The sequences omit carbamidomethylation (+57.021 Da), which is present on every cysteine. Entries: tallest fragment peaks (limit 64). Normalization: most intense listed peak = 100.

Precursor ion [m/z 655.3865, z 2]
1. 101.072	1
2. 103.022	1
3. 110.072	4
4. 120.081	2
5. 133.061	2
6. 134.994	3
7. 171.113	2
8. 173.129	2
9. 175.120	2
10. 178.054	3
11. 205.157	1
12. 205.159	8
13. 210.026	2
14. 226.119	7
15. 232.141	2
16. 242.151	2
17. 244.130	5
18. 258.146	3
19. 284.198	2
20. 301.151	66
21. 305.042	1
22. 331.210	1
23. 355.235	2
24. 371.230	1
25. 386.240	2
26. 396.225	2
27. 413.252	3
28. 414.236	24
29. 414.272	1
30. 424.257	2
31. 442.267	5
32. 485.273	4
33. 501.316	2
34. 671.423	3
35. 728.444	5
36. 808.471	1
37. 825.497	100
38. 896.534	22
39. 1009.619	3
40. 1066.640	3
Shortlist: {"[+43.0058]-SLGLAPGGLAVVGR": "99%"}
PTMs: carbamylation on the N-terminus | Elemental formula: C57H100N18O17 | Matched intensity: 86% | Source protein: Protein Wiz (WIZ, O95785) | Species: Homo sapiens | Order not shown by the fragments: S1-L2, G8-L9, A10-V11
What each peak is: {"175.120": "y1", "232.141": "y2", "331.210": "y3", "501.316": "y5", "671.423": "y7", "728.444": "y8", "825.497": "y9", "413.252": "y9 2+", "896.534": "y10", "1009.619": "y11", "1066.640": "y12", "244.130": "b2", "301.151": "b3", "414.236": "b4", "485.273": "b5", "808.471": "y9-NH3", "226.119": "b2-H2O", "396.225": "b4-H2O", "386.240": "a4", "171.113": "int LG", "242.151": "int GLA", "284.198": "int LGL", "355.235": "int LGLA"}

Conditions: Sample: Homo sapiens. Sample details: strain: U2OS; material: cells; method: Q Exactive HF; fraction: F3. The peptide ions were fragmented by HCD.